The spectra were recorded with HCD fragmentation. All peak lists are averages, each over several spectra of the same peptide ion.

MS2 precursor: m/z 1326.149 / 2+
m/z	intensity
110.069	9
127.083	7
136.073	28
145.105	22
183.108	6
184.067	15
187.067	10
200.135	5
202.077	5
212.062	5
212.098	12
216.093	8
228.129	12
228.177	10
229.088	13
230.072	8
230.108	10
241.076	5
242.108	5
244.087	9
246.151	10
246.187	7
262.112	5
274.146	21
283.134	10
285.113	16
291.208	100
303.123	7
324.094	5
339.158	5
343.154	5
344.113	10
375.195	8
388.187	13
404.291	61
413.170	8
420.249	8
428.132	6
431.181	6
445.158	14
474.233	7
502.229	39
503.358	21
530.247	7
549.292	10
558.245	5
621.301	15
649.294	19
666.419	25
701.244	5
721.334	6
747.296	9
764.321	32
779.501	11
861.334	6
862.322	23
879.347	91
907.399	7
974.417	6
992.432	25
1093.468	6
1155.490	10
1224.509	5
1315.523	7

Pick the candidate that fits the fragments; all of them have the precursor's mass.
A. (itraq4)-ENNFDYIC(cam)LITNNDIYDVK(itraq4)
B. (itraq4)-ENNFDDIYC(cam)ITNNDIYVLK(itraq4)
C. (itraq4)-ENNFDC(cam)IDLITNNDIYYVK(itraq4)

B. Series b and y, matched ions: 6 for A, 14 for B and 6 for C.

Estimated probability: 99%
Interpreted peaks: 291.21 (y1), 404.29 (y2), 503.36 (y3), 666.42 (y4), 779.50 (y5), 274.15 (b1), 388.19 (b2), 502.23 (b3), 649.29 (b4), 764.32 (b5), 879.35 (b6), 992.43 (b7), 1155.49 (b8), 1315.52 (b9), 747.30 (b5-NH3), 861.33 (b6-H2O), 862.32 (b6-NH3), 974.42 (b7-H2O), 246.15 (a1), 474.23 (a3), 621.30 (a4), 202.08 (int ND-CO), 216.09 (int TN), 229.09 (int NN), 230.07 (int ND), 262.11 (int NF), 324.09 (int YC(cam)), 343.15 (int NDI), 344.11 (int NND), 445.16 (int TNND), 136.07 (immonium Y), 145.11 (intact tag)